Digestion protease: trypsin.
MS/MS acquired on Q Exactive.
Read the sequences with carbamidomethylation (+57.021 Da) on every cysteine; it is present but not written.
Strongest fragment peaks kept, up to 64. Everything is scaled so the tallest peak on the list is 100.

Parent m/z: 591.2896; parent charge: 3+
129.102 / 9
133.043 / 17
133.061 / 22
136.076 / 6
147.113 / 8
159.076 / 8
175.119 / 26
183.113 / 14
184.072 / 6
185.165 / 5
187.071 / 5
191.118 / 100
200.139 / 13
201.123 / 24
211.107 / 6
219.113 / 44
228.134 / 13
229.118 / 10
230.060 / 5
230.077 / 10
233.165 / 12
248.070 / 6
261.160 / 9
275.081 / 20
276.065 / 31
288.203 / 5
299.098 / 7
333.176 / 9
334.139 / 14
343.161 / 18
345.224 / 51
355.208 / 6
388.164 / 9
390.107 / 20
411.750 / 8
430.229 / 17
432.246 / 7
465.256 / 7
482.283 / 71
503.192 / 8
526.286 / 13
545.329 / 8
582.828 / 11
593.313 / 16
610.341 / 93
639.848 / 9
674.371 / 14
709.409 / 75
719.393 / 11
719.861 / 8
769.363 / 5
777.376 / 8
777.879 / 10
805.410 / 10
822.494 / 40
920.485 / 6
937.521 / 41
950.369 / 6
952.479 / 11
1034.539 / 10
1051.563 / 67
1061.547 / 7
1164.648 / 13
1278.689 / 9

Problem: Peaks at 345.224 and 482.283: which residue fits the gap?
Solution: With a residue mass of 137.059, histidine (H) matches the gap of 137.059.

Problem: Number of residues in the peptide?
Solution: 15 amino acid residues.

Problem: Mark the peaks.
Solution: 175.119 (y1); 288.203 (y2); 345.224 (y3); 482.283 (y4); 610.341 (y5); 709.409 (y6); 355.208 (y6++); 822.494 (y7); 411.750 (y7++); 937.521 (y8); 1051.563 (y9); 526.286 (y9++); 1164.648 (y10); 582.828 (y10++); 1278.689 (y11); 639.848 (y11++); 719.861 (y12++); 777.376 (y13++); 219.113 (b2); 334.139 (b3); 950.369 (b8); 465.256 (y4-NH3); 593.313 (y5-NH3); 920.485 (y8-NH3); 1034.539 (y9-NH3); 191.118 (a2); 159.076 (int(AD-CO)); 187.071 (int(AD)); 200.139 (int(NL-CO)); 201.123 (int(DL-CO)); 228.134 (int(NL)); 229.118 (int(DL)); 230.077 (int(ND)); 248.070 (int(DC-CO)); 275.081 (int(CN)); 276.065 (int(DC)); 343.161 (int(LND)); 388.164 (int(CNL)); 390.107 (int(DCN)); 503.192 (int(DCNL)); 133.043 (C(cam) immonium); 777.879 (y13++ isotope)

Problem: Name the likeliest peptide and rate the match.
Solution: FADCNLNDLVQHGLR
Certainty: 0.99
Alternatives: none found